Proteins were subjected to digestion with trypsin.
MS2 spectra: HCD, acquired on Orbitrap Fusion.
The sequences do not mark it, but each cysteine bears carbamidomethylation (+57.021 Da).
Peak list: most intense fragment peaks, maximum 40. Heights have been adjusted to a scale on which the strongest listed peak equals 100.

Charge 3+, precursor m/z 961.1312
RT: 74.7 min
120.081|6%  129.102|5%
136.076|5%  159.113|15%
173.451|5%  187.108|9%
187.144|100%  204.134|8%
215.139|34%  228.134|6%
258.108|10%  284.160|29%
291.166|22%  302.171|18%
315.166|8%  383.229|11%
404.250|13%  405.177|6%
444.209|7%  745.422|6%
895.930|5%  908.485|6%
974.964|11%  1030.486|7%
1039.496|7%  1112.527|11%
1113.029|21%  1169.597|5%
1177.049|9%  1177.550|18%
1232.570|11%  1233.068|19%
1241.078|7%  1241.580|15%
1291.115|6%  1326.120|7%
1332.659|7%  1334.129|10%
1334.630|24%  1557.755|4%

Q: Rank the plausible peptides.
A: TISVQEFQSAYASHYNFYNNLLSGK (firm, 99%)

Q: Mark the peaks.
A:
y2: 204.13
y3: 291.17
y4: 404.25
y7: 745.42
y8: 908.49
y10: 1169.60
y11: 1332.66
y15++: 895.93
y17++: 974.96
y19++: 1112.53
y20++: 1177.05
y21++: 1241.08
y23++: 1334.13
b2: 215.14
b3: 302.17
y1-H2O: 129.10
y2-NH3: 187.11
y18-NH3++: 1030.49
y21-NH3++: 1232.57
b3-H2O: 284.16
b4-H2O: 383.23
a2: 187.14
int(VQ): 228.13
int(QE): 258.11
int(SVQ): 315.17
int(QEF): 405.18
int(SVQE): 444.21
F immonium: 120.08
Y immonium: 136.08
y19++ isotope: 1113.03
y20++ isotope: 1177.55
y21-NH3++ isotope: 1233.07
y21++ isotope: 1241.58
y23++ isotope: 1334.63